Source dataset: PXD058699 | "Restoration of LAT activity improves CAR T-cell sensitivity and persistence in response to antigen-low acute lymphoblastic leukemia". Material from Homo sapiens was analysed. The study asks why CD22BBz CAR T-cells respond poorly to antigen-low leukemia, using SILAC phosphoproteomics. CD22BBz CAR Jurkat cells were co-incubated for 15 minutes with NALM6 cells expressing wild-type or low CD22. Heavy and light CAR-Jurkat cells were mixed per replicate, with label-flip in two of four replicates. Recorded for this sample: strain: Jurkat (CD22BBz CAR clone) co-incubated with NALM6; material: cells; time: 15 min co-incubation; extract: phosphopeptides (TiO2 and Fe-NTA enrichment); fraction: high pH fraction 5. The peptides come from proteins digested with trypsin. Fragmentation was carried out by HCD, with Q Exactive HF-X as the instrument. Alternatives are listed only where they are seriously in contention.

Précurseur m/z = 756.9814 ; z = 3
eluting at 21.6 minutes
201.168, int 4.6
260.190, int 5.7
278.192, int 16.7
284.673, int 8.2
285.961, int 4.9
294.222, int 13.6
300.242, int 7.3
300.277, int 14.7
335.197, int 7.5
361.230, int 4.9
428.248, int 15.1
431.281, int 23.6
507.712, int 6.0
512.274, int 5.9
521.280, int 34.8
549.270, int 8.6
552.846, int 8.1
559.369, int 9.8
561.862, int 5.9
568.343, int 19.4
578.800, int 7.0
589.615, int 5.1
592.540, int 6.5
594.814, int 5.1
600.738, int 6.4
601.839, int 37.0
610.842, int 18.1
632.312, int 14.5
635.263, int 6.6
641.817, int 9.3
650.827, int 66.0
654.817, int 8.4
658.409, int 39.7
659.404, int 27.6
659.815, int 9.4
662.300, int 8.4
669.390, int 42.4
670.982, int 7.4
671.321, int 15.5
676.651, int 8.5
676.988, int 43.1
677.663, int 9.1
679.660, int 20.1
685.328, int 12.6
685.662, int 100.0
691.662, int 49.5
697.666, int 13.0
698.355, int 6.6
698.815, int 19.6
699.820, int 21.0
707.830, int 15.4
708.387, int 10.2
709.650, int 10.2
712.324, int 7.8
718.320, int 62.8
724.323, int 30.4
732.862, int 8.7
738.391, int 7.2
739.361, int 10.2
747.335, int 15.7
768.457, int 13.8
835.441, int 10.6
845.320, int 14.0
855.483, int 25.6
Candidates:
- R(+6)EEQT(ph)DTS(ph)DGESVTHHIR(+6) (80%)
- R(+6)EEQT(ph)DT(ph)SDGESVTHHIR(+6) (20%)
Neutral mass: 2267.922 Da
Peak identities for the leading candidate: 284.67 y4 2+, 294.22 y2, 335.20 y5 2+, 428.25 y7 2+, 431.28 y3, 512.27 y9-H2O 2+, 521.28 y9 2+, 549.27 b4, 568.34 y4, 578.80 y10 2+, 632.31 b5-H3PO4, 662.30 y11 2+, 669.39 y5, 724.32 p-H3PO4 3+, 747.34 b6-H3PO4, 768.46 y6, 845.32 b6, 855.48 y7